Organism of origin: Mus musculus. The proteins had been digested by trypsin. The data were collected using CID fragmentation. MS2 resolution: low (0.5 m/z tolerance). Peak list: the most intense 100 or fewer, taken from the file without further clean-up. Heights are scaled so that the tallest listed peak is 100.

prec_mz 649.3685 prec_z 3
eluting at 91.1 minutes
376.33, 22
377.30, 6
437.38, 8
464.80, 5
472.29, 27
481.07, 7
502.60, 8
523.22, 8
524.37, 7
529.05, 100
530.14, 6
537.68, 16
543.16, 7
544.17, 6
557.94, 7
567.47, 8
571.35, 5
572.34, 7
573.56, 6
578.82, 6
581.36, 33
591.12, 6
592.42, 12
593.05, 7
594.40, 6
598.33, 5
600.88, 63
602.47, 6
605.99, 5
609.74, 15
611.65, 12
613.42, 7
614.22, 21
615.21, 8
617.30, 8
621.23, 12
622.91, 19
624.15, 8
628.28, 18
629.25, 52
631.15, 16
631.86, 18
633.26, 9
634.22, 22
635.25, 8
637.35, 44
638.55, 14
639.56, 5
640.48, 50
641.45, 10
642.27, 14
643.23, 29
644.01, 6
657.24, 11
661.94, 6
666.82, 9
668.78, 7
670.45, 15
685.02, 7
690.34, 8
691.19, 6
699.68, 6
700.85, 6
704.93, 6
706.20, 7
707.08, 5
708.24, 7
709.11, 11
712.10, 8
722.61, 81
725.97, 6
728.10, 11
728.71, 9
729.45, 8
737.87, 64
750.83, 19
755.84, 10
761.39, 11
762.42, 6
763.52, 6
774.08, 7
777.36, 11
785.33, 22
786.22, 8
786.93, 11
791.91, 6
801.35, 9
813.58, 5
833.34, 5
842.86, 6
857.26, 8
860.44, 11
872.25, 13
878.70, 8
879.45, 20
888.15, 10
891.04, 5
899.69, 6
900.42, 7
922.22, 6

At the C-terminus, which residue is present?
It is arginine (R).

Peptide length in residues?
Peptide length = 17 residues.

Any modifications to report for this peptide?
Yes. What should be reported: a TMT 6/10/11-plex tag on the N-terminus.

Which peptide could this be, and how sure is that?
[TMT6plex]-IGFDVVTLSGAQGPLSR
ID confidence: 99%

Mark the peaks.
- 472.29: y4
- 529.05: y5
- 530.14: y5 iso1
- 537.68: b8^2
- 581.36: b9^2
- 600.88: b10-H2O^2
- 609.74: b10^2
- 657.24: y6
- 737.87: b13^2
- 761.39: b5
- 762.42: b5 iso1
- 785.33: y8
- 786.22: y8 iso1
- 860.44: b6
- 872.25: y9

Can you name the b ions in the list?
b5, b6, b8, b9, b10 and b13.

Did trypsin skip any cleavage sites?
No missed cleavages.

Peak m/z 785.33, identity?
m/z: 785.33 | Ion: y8 | Description: the last 8 residues (GAQGPLSR), charge 1+